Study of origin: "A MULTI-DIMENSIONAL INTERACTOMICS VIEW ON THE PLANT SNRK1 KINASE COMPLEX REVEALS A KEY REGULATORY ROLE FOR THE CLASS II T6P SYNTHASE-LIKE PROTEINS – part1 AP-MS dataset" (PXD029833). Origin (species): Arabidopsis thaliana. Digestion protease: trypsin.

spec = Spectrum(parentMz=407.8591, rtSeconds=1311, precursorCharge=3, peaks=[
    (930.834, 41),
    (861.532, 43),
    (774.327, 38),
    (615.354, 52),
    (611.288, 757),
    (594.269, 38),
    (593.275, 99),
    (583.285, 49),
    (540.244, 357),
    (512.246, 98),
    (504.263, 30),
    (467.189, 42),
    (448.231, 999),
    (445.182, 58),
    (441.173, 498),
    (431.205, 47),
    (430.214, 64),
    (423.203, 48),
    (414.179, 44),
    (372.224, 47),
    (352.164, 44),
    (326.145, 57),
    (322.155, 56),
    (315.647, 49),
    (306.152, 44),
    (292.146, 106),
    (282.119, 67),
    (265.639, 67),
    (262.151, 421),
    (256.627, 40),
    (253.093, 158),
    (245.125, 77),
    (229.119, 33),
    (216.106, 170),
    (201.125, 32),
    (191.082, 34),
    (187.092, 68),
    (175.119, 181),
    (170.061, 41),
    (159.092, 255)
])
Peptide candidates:
- STHDVAYWSR (99%)
Termini: one end was not made by the enzyme | Order not shown by the fragments: S1-H3
What each peak is:
W immonium: 159.092
y1: 175.119
y3-NH3++: 216.106
y2-NH3: 245.125
int(HD): 253.093
y2: 262.151
y4++: 306.152
b3: 326.145
int(HDV): 352.164
y3-H2O: 430.214
y3-NH3: 431.205
b4: 441.173
y3: 448.231
a5: 512.246
b5: 540.244
b6-H2O: 593.275
y4-NH3: 594.269
prec++: 611.288